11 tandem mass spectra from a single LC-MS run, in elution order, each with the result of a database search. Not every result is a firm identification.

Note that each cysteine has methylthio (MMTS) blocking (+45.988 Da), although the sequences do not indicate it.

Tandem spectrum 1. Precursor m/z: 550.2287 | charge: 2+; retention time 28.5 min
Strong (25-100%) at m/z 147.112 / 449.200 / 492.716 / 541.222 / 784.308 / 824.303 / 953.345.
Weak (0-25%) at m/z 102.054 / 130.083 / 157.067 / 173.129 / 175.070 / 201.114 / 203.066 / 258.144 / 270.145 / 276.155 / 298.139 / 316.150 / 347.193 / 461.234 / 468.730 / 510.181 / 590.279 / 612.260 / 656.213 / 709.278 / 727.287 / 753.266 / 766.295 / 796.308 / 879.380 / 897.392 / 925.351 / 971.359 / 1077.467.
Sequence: DSIGDENAEK with a sodium ion in place of a proton (+21.982 Da) (unlocalised) - good, 90%
Ions assigned: 147.112 [y1], 276.155 [y2], 347.193 [y3], 461.234 [y4], 590.279 [y5], 727.287 [y6], 784.308 [y7], 897.392 [y8], 449.200 [y8^2+], 492.716 [y9^2+], 203.066 [b2], 316.150 [b3], 510.181 [b5], 753.266 [b7], 824.303 [b8], 953.345 [b9], 258.144 [y2-18], 709.278 [y6-18], 766.295 [y7-18], 879.380 [y8-18], 298.139 [b3-18], 175.070 [a2], 796.308 [a8], 925.351 [a9], 541.222 [parent-18^2+], 102.054 [E immonium]

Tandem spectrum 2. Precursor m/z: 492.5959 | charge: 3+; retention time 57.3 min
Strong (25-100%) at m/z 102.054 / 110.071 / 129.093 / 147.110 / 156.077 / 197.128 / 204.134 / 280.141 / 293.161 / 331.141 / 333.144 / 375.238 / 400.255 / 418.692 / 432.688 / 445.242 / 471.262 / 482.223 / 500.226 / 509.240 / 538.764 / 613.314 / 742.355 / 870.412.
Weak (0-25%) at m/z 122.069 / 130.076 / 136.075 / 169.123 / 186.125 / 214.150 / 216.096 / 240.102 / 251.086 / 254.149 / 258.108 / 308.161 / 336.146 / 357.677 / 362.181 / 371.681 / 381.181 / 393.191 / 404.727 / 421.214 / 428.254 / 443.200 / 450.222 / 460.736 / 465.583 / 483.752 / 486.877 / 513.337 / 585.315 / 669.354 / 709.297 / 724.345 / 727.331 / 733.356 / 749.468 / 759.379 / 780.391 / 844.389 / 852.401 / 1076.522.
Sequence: HT(fo)MESLHVIPVGK - speculative, 20% or (fo)-HTMESLHVIPVGK - speculative, 10% or other - fair, 70%
The site of the modification is ambiguous.
Ions assigned (best match): 204.134 [y2], 400.255 [y4], 513.337 [y5], 749.468 [y7], 375.238 [y7^2+], 432.688 [b7^2+], 482.223 [b8^2+], 1076.522 [b9], 538.764 [b9^2+], 186.125 [y2-18], 709.297 [b6-18], 254.149 [int PVG], 102.054 [E immonium], 110.071 [H immonium]

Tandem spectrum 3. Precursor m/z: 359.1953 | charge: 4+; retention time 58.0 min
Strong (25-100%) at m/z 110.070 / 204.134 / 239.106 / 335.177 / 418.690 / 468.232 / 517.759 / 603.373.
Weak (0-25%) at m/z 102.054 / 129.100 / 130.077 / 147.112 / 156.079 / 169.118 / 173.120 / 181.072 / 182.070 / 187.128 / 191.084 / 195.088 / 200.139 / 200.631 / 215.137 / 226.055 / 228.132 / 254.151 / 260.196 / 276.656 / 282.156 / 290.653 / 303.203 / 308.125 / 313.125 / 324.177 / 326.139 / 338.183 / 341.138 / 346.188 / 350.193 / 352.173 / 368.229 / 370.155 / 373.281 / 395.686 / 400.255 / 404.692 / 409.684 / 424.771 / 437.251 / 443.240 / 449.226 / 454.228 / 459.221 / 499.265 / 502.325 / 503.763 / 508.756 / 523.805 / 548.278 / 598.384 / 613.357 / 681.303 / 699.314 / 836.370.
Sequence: HTMESLHVVPVGK - fair, 75% or other - speculative, 25%
Ions assigned: 147.112 [y1], 204.134 [y2], 303.203 [y3], 400.255 [y4], 200.631 [y4^2+], 368.229 [y7^2+], 424.771 [y8^2+], 370.155 [b3], 699.314 [b6], 836.370 [b7], 418.690 [b7^2+], 517.759 [b9^2+], 129.100 [y1-18], 523.805 [y10-18^2+], 681.303 [b6-18], 409.684 [b7-18^2+], 459.221 [b8-18^2+], 508.756 [b9-18^2+], 254.151 [int PVG], 338.183 [int SLH], 437.251 [int SLHV], 102.054 [E immonium], 110.070 [H immonium]

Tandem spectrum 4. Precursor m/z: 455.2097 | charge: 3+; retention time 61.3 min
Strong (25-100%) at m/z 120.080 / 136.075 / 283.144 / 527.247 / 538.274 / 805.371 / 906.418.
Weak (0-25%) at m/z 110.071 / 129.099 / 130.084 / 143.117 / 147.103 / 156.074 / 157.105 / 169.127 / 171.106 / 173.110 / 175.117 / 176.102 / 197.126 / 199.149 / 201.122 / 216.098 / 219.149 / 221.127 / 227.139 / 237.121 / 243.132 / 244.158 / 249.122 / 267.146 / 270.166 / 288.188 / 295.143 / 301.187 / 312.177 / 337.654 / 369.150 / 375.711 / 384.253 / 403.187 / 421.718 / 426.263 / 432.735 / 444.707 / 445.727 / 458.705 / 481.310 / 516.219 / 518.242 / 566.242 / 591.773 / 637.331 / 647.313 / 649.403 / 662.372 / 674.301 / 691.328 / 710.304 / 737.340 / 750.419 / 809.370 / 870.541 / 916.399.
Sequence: YFFTNH(ox)PEHR - fair, 70% or other - speculative, 30%
Ions assigned: 175.117 [y1], 312.177 [y2], 538.274 [y4], 691.328 [y5], 805.371 [y6], 403.187 [y6^2+], 906.418 [y7], 527.247 [y8^2+], 674.301 [y5-17], 337.654 [y5-17^2+], 444.707 [y7-18^2+], 518.242 [y8-18^2+], 591.773 [y9-18^2+], 283.144 [a2], 216.098 [int TN], 221.127 [int FT-28], 249.122 [int FT], 295.143 [int FF], 369.150 [int TNH(ox)], 516.219 [int FTNH(ox)], 110.071 [H immonium], 120.080 [F immonium], 136.075 [Y immonium]

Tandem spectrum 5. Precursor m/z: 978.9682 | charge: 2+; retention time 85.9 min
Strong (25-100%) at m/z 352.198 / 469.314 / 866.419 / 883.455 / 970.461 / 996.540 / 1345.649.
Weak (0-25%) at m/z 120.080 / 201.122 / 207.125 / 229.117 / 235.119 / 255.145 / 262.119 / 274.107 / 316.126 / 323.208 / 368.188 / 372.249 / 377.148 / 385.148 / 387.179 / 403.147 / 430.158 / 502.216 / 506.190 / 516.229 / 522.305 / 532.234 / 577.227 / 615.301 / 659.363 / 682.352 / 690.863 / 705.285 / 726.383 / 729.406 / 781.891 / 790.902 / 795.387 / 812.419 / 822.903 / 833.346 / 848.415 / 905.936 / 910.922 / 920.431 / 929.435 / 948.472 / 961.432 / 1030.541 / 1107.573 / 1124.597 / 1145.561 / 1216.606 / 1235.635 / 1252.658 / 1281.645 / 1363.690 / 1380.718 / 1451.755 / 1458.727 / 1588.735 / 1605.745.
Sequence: FNDEAQQQLAH(ox)HGLPHV - fair, 75% or other - speculative, 25%
Ions assigned: 255.145 [y2], 352.198 [y3], 522.305 [y5], 659.363 [y6], 812.419 [y7], 883.455 [y8], 996.540 [y9], 1124.597 [y10], 1252.658 [y11], 1380.718 [y12], 690.863 [y12^2+], 1451.755 [y13], 726.383 [y13^2+], 790.902 [y14^2+], 848.415 [y15^2+], 262.119 [b2], 377.148 [b3], 506.190 [b4], 577.227 [b5], 705.285 [b6], 833.346 [b7], 1605.745 [b14], 920.431 [b16^2+], 1107.573 [y10-17], 1235.635 [y11-17], 1363.690 [y12-17], 682.352 [y12-17^2+], 781.891 [y14-18^2+], 970.461 [parent-17^2+], 207.125 [int PH-28], 235.119 [int PH], 430.158 [int NDEA], 120.080 [F immonium]

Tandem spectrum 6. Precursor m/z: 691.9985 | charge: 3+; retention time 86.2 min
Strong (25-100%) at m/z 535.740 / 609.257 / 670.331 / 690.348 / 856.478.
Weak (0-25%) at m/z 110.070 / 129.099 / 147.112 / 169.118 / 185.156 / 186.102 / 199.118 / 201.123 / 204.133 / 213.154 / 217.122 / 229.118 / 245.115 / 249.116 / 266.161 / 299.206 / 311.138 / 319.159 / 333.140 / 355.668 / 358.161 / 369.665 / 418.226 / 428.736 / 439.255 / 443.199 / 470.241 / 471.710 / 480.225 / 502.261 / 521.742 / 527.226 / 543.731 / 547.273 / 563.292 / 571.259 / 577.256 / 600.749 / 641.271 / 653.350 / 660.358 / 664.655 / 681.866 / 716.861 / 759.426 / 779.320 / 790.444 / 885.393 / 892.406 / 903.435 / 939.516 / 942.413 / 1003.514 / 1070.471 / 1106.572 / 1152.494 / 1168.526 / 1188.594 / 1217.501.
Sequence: HKDEMPFGQM(ox)PVLEVDGK picked at isotope +1 - firm, 99%
Ions assigned: 147.112 [y1], 204.133 [y2], 319.159 [y3], 418.226 [y4], 547.273 [y5], 660.358 [y6], 759.426 [y7], 856.478 [y8], 1003.514 [y9], 502.261 [y9^2+], 1188.594 [y11], 716.861 [y13^2+], 266.161 [b2], 641.271 [b5], 369.665 [b6^2+], 885.393 [b7], 443.199 [b7^2+], 942.413 [b8], 471.710 [b8^2+], 1070.471 [b9], 535.740 [b9^2+], 1217.501 [b10], 609.257 [b10^2+], 939.516 [y9-64], 527.226 [b9-17^2+], 600.749 [b10-17^2+], 670.331 [parent-64^3+], 201.123 [int EV-28], 229.118 [int EV], 439.255 [int PVLE], 653.350 [int PVLEVD], 110.070 [H immonium]

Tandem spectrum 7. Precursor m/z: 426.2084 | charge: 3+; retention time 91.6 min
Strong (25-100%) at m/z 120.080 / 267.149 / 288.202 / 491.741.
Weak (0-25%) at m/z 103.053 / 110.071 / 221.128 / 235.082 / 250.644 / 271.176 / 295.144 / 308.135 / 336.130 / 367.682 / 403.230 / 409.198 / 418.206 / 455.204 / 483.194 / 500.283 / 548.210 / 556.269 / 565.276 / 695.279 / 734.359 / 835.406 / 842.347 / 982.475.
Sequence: FFFTN(-nh3)HPDLR - fair, 75% or other - speculative, 25%
Ions assigned: 288.202 [y2], 403.230 [y3], 500.283 [y4], 250.644 [y4^2+], 734.359 [y6], 367.682 [y6^2+], 835.406 [y7], 418.206 [y7^2+], 982.475 [y8], 491.741 [y8^2+], 565.276 [y9^2+], 295.144 [b2], 271.176 [y2-17], 409.198 [y7-18^2+], 556.269 [y9-18^2+], 267.149 [a2], 235.082 [int N(-nh3)H], 336.130 [int TN(-nh3)H], 110.071 [H immonium], 120.080 [F immonium]

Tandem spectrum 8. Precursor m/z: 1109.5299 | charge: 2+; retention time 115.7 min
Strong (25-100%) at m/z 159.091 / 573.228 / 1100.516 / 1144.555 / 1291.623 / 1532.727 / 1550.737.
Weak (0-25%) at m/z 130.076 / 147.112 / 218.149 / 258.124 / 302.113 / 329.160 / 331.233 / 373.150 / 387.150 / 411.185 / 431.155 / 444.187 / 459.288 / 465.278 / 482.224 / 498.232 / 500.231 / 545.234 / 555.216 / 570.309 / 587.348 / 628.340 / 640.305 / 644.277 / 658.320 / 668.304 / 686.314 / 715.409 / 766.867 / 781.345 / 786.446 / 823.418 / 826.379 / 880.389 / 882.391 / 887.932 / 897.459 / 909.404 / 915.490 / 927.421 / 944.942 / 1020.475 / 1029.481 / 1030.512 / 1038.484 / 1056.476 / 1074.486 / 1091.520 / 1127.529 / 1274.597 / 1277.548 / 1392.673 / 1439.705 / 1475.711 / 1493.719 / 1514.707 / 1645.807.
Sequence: AAWDQ(-nh3)LGTTFNDEAQQQLAK - tentative, 40% or other - tentative, 60%
Ions assigned: 147.112 [y1], 218.149 [y2], 331.233 [y3], 459.288 [y4], 587.348 [y5], 715.409 [y6], 786.446 [y7], 915.490 [y8], 1030.512 [y9], 1144.555 [y10], 1291.623 [y11], 1392.673 [y12], 1493.719 [y13], 1550.737 [y14], 887.932 [y16^2+], 1038.484 [y18^2+], 329.160 [b3], 444.187 [b4], 555.216 [b5], 668.304 [b6], 826.379 [b8], 927.421 [b9], 1074.486 [b10], 1127.529 [y10-17], 1274.597 [y11-17], 1475.711 [y13-18], 1532.727 [y14-18], 766.867 [y14-18^2+], 1645.807 [y15-18], 823.418 [y15-18^2+], 1029.481 [y18-18^2+], 909.404 [b9-18], 1056.476 [b10-18], 640.305 [a6], 1100.516 [parent-18^2+], 258.124 [int AW], 302.113 [int WD], 373.150 [int AWD], 159.091 [W immonium]

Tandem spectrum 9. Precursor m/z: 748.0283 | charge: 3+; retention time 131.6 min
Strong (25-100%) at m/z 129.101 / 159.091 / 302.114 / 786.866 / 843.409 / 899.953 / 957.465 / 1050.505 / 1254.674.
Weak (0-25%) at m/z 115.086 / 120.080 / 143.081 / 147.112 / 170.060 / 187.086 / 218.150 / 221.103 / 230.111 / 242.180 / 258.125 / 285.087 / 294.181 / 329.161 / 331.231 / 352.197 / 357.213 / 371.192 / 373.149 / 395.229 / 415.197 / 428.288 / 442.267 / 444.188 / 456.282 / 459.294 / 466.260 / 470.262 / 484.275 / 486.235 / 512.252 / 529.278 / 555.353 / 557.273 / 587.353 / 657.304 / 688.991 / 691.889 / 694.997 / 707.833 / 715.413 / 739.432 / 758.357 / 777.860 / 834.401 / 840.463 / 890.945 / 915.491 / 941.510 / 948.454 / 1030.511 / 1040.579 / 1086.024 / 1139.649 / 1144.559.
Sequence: no reliable match

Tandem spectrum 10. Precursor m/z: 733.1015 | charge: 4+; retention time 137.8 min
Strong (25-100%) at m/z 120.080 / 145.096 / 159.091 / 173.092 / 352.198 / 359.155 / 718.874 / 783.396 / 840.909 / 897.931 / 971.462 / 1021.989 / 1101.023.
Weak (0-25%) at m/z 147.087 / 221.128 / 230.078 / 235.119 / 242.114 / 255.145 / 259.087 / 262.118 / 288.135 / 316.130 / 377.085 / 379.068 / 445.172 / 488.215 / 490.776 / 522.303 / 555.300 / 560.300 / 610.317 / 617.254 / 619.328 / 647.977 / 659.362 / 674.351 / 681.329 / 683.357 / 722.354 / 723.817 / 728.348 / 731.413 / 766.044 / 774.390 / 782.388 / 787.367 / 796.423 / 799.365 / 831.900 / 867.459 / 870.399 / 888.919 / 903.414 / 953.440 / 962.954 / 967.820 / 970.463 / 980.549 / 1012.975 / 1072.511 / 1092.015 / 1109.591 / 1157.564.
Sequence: TAWEQLGTTFNDEAQQQ(deam)LAHHGLPHV - good, 90% or TAWEQLGTTFNDEAQQ(deam)QLAHHGLPHV - speculative, 5%
The site of the modification is ambiguous.
Ions assigned (best match): 255.145 [y2], 352.198 [y3], 522.303 [y5], 659.362 [y6], 796.423 [y7], 867.459 [y8], 980.549 [y9], 490.776 [y9^2+], 1109.591 [y10], 555.300 [y10^2+], 619.328 [y11^2+], 683.357 [y12^2+], 718.874 [y13^2+], 783.396 [y14^2+], 840.909 [y15^2+], 897.931 [y16^2+], 971.462 [y17^2+], 647.977 [y17^3+], 1021.989 [y18^2+], 1072.511 [y19^2+], 1101.023 [y20^2+], 1157.564 [y21^2+], 173.092 [b2], 488.215 [b4], 774.390 [y14-18^2+], 831.900 [y15-18^2+], 888.919 [y16-18^2+], 962.954 [y17-17^2+], 1012.975 [y18-18^2+], 1092.015 [y20-18^2+], 870.399 [b8-17], 970.463 [b9-18], 145.096 [a2], 230.078 [int ND], 235.119 [int PH], 262.118 [int FN], 288.135 [int WE-28], 316.130 [int WE], 120.080 [F immonium], 159.091 [W immonium]

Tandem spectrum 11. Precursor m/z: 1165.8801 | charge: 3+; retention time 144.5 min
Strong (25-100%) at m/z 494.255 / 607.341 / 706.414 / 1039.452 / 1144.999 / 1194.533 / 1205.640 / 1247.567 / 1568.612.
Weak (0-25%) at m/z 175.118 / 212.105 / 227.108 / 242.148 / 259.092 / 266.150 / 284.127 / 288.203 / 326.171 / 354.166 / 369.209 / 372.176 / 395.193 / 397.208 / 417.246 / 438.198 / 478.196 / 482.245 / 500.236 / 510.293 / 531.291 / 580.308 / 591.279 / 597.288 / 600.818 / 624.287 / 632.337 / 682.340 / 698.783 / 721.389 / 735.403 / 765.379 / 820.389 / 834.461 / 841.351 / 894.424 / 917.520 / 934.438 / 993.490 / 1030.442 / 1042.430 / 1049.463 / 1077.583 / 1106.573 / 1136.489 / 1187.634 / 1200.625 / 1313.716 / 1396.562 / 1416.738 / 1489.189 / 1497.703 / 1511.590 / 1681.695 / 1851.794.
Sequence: EEIQPPAEVIVPNPEGIIGDCPTDNGMTNEIR picked at isotope +2 - firm, 99%
Ions assigned: 175.118 [y1], 288.203 [y2], 417.246 [y3], 531.291 [y4], 266.150 [y4^2+], 632.337 [y5], 934.438 [y8], 1049.463 [y9], 1247.567 [y11], 624.287 [y11^2+], 1396.562 [y12], 698.783 [y12^2+], 1511.590 [y13], 1568.612 [y14], 1681.695 [y15], 841.351 [y15^2+], 1851.794 [y17], 1039.452 [y19^2+], 1144.999 [y21^2+], 1194.533 [y22^2+], 1497.703 [y28^2+], 259.092 [b2], 372.176 [b3], 500.236 [b4], 597.288 [b5], 765.379 [b7], 894.424 [b8], 993.490 [b9], 1106.573 [b10], 1205.640 [b11], 1416.738 [b13], 1030.442 [y19-18^2+], 1136.489 [y21-17^2+], 1489.189 [y28-17^2+], 354.166 [b3-18], 1187.634 [b11-18], 212.105 [int PN], 242.148 [int IQ], 395.193 [int PPAE], 397.208 [int PAEV], 438.198 [int PNPE], 510.293 [int PAEVI], 607.341 [int PPAEVI]

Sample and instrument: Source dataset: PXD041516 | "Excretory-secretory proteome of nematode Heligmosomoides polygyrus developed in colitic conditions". Species of origin: Heligmosomoides polygyrus bakeri. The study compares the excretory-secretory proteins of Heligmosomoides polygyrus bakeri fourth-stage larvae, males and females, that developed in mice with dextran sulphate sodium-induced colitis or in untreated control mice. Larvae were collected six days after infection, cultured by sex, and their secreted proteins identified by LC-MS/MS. Protease for the digest: trypsin. Recorded on LTQ Orbitrap Elite.